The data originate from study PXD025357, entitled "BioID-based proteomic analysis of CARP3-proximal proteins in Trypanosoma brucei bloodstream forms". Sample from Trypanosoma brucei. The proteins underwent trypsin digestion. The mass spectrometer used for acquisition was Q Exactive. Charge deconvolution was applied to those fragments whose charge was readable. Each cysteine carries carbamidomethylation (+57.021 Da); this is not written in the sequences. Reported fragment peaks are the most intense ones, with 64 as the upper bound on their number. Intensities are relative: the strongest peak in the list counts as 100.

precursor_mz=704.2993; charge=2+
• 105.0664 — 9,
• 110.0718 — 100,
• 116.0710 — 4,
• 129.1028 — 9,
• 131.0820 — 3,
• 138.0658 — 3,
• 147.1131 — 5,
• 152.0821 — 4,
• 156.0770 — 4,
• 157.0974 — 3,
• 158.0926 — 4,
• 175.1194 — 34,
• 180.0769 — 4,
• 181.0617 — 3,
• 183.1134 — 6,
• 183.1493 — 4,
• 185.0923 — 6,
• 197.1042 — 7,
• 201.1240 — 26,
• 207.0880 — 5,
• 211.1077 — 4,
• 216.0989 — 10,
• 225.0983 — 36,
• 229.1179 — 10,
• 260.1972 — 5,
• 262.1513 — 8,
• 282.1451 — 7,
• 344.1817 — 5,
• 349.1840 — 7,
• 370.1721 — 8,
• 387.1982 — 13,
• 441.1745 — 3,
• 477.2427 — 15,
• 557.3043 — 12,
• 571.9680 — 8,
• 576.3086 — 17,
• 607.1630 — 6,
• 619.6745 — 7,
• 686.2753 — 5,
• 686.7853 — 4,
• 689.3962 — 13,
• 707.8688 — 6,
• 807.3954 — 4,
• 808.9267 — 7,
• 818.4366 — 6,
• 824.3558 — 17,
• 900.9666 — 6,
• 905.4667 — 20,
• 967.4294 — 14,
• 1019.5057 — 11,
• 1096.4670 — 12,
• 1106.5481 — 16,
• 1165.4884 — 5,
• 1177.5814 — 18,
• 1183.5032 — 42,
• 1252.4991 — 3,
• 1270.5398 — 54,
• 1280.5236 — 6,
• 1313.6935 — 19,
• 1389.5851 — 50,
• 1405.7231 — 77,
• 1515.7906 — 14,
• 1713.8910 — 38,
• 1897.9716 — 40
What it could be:
1. HSSECSYGLPDR (secure, 99%)
Mods: only the fixed ones
Chemical formula: C57H86N18O22S
Share of listed intensity explained: 38%
Backbone bonds with an ion: 8 of 11
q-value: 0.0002
From protein: Small ribosomal subunit protein RACK1 (P69103)
Location: 50-61
Stretches of unproven order: S6-Y7, G8-L9, P10-D11
Matched peaks:
• 105.0664 — 9 (?),
• 110.0718 — 100 (imm(H)),
• 116.0710 — 4 (?),
• 129.1028 — 9 (?),
• 131.0820 — 3 (?),
• 138.0658 — 3 (?),
• 147.1131 — 5 (?),
• 152.0821 — 4 (?),
• 156.0770 — 4 (?),
• 157.0974 — 3 (?),
• 158.0926 — 4 (y1-17),
• 175.1194 — 34 (y1),
• 180.0769 — 4 (?),
• 181.0617 — 3 (?),
• 183.1134 — 6 (?),
• 183.1493 — 4 (?),
• 185.0923 — 6 (?),
• 197.1042 — 7 (a2),
• 201.1240 — 26 (?),
• 207.0880 — 5 (b2-18),
• 211.1077 — 4 (?),
• 216.0989 — 10 (?),
• 225.0983 — 36 (b2),
• 229.1179 — 10 (?),
• 260.1972 — 5 (?),
• 262.1513 — 8 (?),
• 282.1451 — 7 (?),
• 344.1817 — 5 (?),
• 349.1840 — 7 (?),
• 370.1721 — 8 (y3-17),
• 387.1982 — 13 (y3),
• 441.1745 — 3 (b4),
• 477.2427 — 15 (?),
• 557.3043 — 12 (y5),
• 571.9680 — 8 (?),
• 576.3086 — 17 (?),
• 607.1630 — 6 (?),
• 619.6745 — 7 (?),
• 686.2753 — 5 (?),
• 686.7853 — 4 (?),
• 689.3962 — 13 (?),
• 707.8688 — 6 (?),
• 807.3954 — 4 (y7),
• 808.9267 — 7 (?),
• 818.4366 — 6 (?),
• 824.3558 — 17 (?),
• 900.9666 — 6 (?),
• 905.4667 — 20 (?),
• 967.4294 — 14 (y8),
• 1019.5057 — 11 (?),
• 1096.4670 — 12 (y9),
• 1106.5481 — 16 (?),
• 1165.4884 — 5 (y10-18),
• 1177.5814 — 18 (?),
• 1183.5032 — 42 (y10),
• 1252.4991 — 3 (?),
• 1270.5398 — 54 (y11),
• 1280.5236 — 6 (?),
• 1313.6935 — 19 (?),
• 1389.5851 — 50 (?),
• 1405.7231 — 77 (?),
• 1515.7906 — 14 (?),
• 1713.8910 — 38 (?),
• 1897.9716 — 40 (?)